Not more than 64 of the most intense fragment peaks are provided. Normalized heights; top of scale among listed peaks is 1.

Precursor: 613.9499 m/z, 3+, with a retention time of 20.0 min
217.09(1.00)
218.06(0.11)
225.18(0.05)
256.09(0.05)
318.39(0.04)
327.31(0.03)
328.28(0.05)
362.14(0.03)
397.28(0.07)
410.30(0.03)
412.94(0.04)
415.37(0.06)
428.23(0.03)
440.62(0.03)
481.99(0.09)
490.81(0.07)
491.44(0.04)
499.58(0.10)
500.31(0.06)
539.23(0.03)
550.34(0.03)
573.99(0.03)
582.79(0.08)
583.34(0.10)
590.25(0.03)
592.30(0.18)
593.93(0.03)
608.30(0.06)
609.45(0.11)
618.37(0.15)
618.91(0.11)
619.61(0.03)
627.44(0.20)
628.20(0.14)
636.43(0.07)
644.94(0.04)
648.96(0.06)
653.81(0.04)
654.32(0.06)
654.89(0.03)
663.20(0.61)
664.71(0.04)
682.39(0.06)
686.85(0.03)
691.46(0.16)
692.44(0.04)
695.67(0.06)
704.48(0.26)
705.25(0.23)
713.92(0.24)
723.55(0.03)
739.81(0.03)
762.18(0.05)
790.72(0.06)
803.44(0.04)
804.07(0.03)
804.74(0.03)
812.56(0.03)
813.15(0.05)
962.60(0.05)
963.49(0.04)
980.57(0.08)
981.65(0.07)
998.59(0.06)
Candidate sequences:
- HSHHHSSSTPSAATPTPT (0.99)
Elemental formula: C76H114N26O28; Calculated monoisotopic mass: 1838.8296 Da; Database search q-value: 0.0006; Residues the ladder does not order: H1-S2, S7-T9, P10-A12, P17-T18
Assigned peaks: y_2+ = 217.09; b_13++ = 663.20; b_14-H2O++ = 704.48; b_12++ = 627.44; b_5-H2O+ or b_12-H2O++ = 618.37; b_4+ or b_9++ = 499.58; b_9-H2O+ = 980.57; b_5+ = 636.43; b_9-H2O+ M+1 = 981.65; y_4+ = 415.37; b_9+ = 998.59; b_2+ = 225.18; y_3+ = 318.39; b_16++ = 812.56; b_6+ = 723.55

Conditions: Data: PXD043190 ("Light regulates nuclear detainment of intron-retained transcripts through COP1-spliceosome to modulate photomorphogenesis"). Species of origin: Arabidopsis thaliana. Sample conditions: genotype: DCS4 overexpression (Flag tag); treatment: immunoprecipitation bait DCS4 (Flag tag). Digestion was done with trypsin. MS instrument: Orbitrap Fusion | fragmentation: HCD. The fragment scans are low resolution (about ±0.5 m/z).